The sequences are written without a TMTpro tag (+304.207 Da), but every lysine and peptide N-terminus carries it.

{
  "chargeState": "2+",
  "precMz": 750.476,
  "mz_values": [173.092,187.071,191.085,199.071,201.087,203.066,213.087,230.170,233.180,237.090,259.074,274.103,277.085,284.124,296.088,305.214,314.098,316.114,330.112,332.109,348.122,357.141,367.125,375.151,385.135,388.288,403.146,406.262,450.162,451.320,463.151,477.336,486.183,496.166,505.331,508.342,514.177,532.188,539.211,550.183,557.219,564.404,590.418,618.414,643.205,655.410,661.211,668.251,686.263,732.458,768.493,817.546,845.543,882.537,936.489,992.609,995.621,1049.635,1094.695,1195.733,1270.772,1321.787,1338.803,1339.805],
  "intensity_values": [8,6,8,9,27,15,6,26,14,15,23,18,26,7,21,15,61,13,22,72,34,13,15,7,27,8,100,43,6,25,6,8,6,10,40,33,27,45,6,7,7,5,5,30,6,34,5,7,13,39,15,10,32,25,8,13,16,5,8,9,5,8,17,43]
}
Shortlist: {"TVINLFGK": "confident"}
PTMs: only the fixed ones | Monoisotopic mass: 1498.9368 Da | Intensity explained: 32% | Backbone bonds with an ion: 7 of 7 | Protein: Titin (Ttn, A2ASS6) | Position in protein: 32969-32976 | Protein's organism: Mus musculus | Measured neutral mass: 1498.937 Da | Order taken from the database: none
Interpreted peaks: 305.214 intact tag | 406.262 b1 | 451.320 y1 | 477.336 a2 | 505.331 b2 | 508.342 y2 | 590.418 a3 | 618.414 b3 | 655.410 y3 | 732.458 b4 | 768.493 y4 | 817.546 a5 | 845.543 b5 | 882.537 y5 | 992.609 b6 | 995.621 y6 | 1049.635 b7 | 1094.695 y7

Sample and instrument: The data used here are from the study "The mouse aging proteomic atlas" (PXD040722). The sample analysed here came from Mus musculus. Proteins were proteolysed with trypsin. Run on Orbitrap Fusion Lumos.